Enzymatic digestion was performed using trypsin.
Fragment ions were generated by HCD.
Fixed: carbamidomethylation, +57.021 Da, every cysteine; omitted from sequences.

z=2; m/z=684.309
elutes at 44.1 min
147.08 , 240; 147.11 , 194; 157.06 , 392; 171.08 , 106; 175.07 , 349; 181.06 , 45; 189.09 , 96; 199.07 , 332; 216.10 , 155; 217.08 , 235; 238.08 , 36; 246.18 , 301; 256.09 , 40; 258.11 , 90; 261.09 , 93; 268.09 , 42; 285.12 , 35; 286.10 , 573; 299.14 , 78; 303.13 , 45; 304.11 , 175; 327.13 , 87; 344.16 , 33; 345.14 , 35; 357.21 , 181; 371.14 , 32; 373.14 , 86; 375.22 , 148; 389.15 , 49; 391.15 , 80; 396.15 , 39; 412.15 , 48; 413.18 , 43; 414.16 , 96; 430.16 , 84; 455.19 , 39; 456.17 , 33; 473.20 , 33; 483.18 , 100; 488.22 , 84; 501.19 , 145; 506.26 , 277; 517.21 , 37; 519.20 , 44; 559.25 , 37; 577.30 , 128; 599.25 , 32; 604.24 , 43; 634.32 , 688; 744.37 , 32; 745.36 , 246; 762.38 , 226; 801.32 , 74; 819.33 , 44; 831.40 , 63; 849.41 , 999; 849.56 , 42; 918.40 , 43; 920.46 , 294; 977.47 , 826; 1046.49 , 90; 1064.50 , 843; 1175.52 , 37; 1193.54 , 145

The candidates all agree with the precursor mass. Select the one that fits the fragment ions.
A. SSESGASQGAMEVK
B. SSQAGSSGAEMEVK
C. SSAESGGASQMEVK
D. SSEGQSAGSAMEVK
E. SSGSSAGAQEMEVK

The answer is SSESGASQGAMEVK, option A. Counting the matched b and y ions gives 16 for A, 7 for B, 9 for C, 9 for D and 6 for E.

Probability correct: 99%
Ions assigned: 147.08 a2; 147.11 y1; 157.06 b2-H2O; 175.07 b2; 189.09 internal-SE-CO; 199.07 internal-SE-H2O; 216.10 internal-SQ; 217.08 internal-SE; 246.18 y2; 261.09 internal-ME; 286.10 b3-H2O; 303.13 internal-SGAS; 304.11 b3; 344.16 internal-GASQ; 345.14 internal-ESGA; 357.21 y3-H2O; 373.14 b4-H2O; 375.22 y3; 389.15 internal-GAME; 391.15 b4; 430.16 b5-H2O; 501.19 b6-H2O; 506.26 y4; 519.20 b6; 577.30 y5; 634.32 y6; 744.37 y7-H2O; 745.36 y7-NH3; 762.38 y7; 831.40 y8-H2O; 849.41 y8; 920.46 y9; 977.47 y10; 1046.49 y11-H2O; 1064.50 y11; 1193.54 y12